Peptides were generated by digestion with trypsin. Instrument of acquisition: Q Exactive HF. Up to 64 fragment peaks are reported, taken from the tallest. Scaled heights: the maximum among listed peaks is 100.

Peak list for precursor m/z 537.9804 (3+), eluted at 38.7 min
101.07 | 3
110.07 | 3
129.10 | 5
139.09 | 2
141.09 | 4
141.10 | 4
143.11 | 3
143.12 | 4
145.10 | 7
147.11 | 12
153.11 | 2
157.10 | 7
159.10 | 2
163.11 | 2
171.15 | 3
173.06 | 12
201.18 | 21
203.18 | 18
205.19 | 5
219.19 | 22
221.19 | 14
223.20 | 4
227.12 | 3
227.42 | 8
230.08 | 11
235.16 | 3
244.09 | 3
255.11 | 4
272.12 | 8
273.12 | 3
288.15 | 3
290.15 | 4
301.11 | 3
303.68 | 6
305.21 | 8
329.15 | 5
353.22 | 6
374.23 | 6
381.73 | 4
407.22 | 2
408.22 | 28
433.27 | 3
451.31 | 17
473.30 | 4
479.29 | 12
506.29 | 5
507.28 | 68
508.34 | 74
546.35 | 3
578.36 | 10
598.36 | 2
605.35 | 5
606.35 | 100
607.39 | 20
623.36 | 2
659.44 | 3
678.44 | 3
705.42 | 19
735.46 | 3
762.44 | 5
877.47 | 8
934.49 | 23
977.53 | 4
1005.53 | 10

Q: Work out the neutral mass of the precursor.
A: That works out to 1610.919 Da: (m/z − 1.00728) × 3.

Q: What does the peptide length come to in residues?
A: It contains 11 residues.

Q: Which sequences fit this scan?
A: (itraq8)-CVVVGDGAVGK(itraq8) [0.99]

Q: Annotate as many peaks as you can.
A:
451.31	y1
508.34	y2
678.44	y4
735.46	y5
408.22	b1
507.28	b2
606.35	b3
705.42	b4
762.44	b5
877.47	b6
934.49	b7
1005.53	b8
479.29	a2
578.36	a3
977.53	a8
129.10	internal VG-CO
157.10	internal VG
173.06	internal GD
230.08	internal GDG
244.09	internal DGA
272.12	internal VGD
301.11	internal GDGA
329.15	internal VGDG
305.21	intact tag

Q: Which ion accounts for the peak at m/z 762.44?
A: You are looking at b5 at m/z 762.44, which corresponds to the first 5 residues (CVVVG), charge 1+.

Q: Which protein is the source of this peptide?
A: Ras homolog family member J (RHOJ, A0A452EX51), residues 46 to 56; it is shared, with other genes numbering 10.

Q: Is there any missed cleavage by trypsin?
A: Missed sites: 0.